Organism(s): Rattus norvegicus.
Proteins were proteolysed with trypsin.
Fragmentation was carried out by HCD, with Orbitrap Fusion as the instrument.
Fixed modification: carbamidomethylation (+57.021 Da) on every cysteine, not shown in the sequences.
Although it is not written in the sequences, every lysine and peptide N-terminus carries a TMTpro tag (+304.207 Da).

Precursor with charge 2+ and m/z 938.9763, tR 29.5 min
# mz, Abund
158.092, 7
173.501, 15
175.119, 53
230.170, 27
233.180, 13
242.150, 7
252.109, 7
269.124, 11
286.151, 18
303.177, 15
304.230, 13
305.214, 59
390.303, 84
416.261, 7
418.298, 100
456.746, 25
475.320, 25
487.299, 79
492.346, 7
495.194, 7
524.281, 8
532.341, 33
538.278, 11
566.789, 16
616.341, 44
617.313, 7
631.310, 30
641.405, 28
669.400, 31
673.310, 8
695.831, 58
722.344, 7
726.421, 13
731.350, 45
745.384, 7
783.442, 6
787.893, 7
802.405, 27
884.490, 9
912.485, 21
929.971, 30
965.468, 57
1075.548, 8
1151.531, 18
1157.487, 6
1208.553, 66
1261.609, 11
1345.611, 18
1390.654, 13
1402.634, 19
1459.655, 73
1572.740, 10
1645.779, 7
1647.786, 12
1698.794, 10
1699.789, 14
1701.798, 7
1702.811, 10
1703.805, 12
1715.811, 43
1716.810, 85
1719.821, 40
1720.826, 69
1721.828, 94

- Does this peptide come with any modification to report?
  No reportable modification.

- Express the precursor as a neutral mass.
  From (m/z − 1.00728) × 2 we get 1875.938 Da.

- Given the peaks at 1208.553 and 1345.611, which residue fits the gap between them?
  The peaks are 137.058 apart, matching histidine (H) with residue mass 137.059.

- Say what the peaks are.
  175.119 → y1
303.177 → y2
416.261 → y3
487.299 → y4
616.341 → y5
745.384 → y6
802.405 → y7
965.468 → y8
1151.531 → y10
1208.553 → y11
1345.611 → y12
673.310 → y12 2+
1402.634 → y13
1459.655 → y14
418.298 → b1
475.320 → b2
532.341 → b3
669.400 → b4
726.421 → b5
783.442 → b6
912.485 → b7
456.746 → b7 2+
1075.548 → b8
538.278 → b8 2+
566.789 → b9 2+
1261.609 → b10
631.310 → b10 2+
1390.654 → b11
695.831 → b11 2+
731.350 → b12 2+
787.893 → b13 2+
158.092 → y1-NH3
286.151 → y2-NH3
722.344 → b12-H2O 2+
390.303 → a1
641.405 → a4
884.490 → a7
929.971 → precursor-H2O 2+
242.150 → LQ internal
252.109 → GGH internal
305.214 → whole tag

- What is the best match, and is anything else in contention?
  IGGHGGEYGEEALQR [confident]

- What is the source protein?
  Hemoglobin subunit alpha-1/2 (Hba1, P01946), residues 18 to 32; the same sequence is also encoded elsewhere (other genes: 4).